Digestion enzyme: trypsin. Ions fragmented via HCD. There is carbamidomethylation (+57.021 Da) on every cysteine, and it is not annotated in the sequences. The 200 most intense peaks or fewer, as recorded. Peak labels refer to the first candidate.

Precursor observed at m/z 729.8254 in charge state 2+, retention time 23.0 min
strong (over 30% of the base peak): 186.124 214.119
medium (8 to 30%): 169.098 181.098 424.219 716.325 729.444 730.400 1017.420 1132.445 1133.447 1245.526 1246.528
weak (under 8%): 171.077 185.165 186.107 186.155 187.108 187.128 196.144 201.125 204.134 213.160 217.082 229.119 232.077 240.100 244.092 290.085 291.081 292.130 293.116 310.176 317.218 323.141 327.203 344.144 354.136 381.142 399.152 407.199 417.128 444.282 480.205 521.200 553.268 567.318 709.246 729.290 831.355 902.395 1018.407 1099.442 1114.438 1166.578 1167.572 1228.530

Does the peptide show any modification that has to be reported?
No, nothing to report.

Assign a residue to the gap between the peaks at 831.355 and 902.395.
It works out to 71.040, which fits alanine (A) (residue mass 71.037).

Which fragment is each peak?
mz,ion
310.176,y2
424.219,y3
553.268,y4
716.325,y5
831.355,y6
902.395,y7
1017.420,y8
1132.445,y9
1245.526,y10
214.119,b2
327.203,b3
407.199,y3-NH3
1114.438,y9-H2O
1018.407,b9-NH3
186.124,a2
185.165,int. VI-CO
201.125,int. ID-CO
213.160,int. VI
229.119,int. ID
244.092,int. EN
293.116,int. YE
344.144,int. IDD
417.128,int. DDAD
187.128,a2 isotope
1133.447,y9 isotope
1246.528,y10 isotope

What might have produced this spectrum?
NVIDDADYENYK
How sure: 99%
Also possible: -

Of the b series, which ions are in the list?
b2 and b3.

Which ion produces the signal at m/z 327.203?
The ion b3 accounts for m/z 327.203: the first 3 residues (NVI), charge 1+.